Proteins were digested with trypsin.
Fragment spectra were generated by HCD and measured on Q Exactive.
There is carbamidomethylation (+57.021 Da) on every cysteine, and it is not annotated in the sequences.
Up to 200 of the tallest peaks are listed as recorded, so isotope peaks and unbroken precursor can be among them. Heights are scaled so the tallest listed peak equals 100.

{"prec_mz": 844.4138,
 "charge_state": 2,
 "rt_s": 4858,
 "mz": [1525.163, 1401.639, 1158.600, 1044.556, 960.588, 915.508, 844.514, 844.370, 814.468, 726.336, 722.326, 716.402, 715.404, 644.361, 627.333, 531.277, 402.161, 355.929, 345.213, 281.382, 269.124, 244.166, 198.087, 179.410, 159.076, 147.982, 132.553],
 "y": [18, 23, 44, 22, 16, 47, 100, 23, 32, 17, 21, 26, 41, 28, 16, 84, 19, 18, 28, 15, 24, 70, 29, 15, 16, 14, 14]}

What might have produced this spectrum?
{"AGSADQNETVAIGETPK": "99%"}

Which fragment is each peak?
| m/z | ion |
|---|---|
| 159.076 | int SA |
| 198.087 | b3-H2O+ |
| 244.166 | y2+ |
| 269.124 | b4-H2O+ |
| 345.213 | y3+ |
| 402.161 | b5+ |
| 531.277 | y5+ |
| 627.333 | y6-NH3+ |
| 644.361 | y6+ |
| 715.404 | y7+ |
| 716.402 | y7+ isotope |
| 814.468 | y8+ |
| 915.508 | y9+ |
| 1044.556 | y10+ |
| 1158.600 | y11+ |

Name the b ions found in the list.
b5.

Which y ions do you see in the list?
y2, y3, y5, y6, y7, y8, y9, y10 and y11.